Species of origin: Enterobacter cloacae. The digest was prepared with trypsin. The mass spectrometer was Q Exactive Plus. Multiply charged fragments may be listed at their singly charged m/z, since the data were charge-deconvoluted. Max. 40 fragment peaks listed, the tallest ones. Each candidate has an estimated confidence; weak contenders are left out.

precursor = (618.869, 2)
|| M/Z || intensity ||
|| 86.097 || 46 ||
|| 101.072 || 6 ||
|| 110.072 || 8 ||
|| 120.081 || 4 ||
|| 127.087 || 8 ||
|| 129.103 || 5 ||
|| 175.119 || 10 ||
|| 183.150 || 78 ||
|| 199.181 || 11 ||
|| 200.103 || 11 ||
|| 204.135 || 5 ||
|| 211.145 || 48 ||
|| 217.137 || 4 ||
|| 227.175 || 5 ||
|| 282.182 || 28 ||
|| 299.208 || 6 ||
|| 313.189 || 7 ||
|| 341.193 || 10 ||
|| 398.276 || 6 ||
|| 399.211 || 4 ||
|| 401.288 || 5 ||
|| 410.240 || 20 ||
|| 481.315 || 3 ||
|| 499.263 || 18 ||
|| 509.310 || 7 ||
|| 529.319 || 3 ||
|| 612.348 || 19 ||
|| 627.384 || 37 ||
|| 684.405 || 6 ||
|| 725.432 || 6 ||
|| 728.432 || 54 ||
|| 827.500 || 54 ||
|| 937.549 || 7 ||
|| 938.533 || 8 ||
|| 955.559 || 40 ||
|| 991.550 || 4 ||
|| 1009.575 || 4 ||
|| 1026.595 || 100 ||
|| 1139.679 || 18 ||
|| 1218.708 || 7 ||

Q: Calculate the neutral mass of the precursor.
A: Neutral mass = 2 × (m/z − 1.00728) = 1235.723 Da.

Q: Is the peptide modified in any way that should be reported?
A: Modifications to report: none.

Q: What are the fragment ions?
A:
| m/z | ion |
|---|---|
| 175.119 | y1+ +R |
| 401.288 | y3+ +LL |
| 627.384 | y5+ +PE |
| 728.432 | y6+ +T |
| 827.500 | y7+ +V |
| 955.559 | y8+ +Q |
| 1026.595 | y9+ +A |
| 1139.679 | y10+ +L |
| 211.145 | b2+ +PL |
| 282.182 | b3+ +A |
| 410.240 | b4+ +Q |
| 509.310 | b5+ +V |
| 937.549 | y8-H2O+ |
| 938.533 | y8-NH3+ |
| 1009.575 | y9-NH3+ |
| 183.150 | a2+ |
| 481.315 | a5+ |
| 199.181 | LL-CO internal |
| 200.103 | AQ internal |
| 227.175 | LL internal |
| 313.189 | LAQ internal |
| 86.097 | imm. L/I |
| 101.072 | imm. Q |

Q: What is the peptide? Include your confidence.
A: PLAQVTPELLR, 0.99

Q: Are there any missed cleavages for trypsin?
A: There are none.

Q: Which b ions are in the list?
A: b2, b3, b4 and b5.

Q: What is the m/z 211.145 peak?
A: m/z 211.145 represents b2+, namely the first 2 residues (PL), charge 1+.

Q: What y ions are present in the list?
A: y1, y3, y5, y6, y7, y8, y9 and y10.